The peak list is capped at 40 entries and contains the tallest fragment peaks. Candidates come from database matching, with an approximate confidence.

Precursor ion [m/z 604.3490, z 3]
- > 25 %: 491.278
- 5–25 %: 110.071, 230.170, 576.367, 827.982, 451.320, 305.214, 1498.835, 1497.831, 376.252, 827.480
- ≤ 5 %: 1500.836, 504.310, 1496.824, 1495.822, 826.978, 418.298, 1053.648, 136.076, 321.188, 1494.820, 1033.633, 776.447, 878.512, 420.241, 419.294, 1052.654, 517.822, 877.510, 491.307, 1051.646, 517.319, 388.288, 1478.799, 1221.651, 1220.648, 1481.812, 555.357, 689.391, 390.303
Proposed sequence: (tmtpro)-AQHLATDVGYK(tmtpro)
Est. probability: 0.90
PTMs: a TMTpro tag on the N-terminus and a TMTpro tag on K11
Chemical formula: C69[13C]14H133N17[15N]4O23
Calculated mass: 1810.0234 Da
Intensity explained: 16%
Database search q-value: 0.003
Source protein: Nebulin-related-anchoring protein (NRAP, Q86VF7)
Protein's organism: Homo sapiens
Observed mass: 1810.025 Da
Residues the ladder does not order: L4-Y10
Fragment matches:
110.071 Imm-H
136.076 Imm-Y
305.214 whole tag
321.188 b3++
376.252 b1
451.320 y1
504.310 b2

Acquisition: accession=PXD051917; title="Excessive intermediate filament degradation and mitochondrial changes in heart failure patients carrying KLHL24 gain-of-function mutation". The sample comes from Homo sapiens. Proteolysis was carried out with trypsin. Fragmentation by HCD; spectra measured on Orbitrap Exploris 480.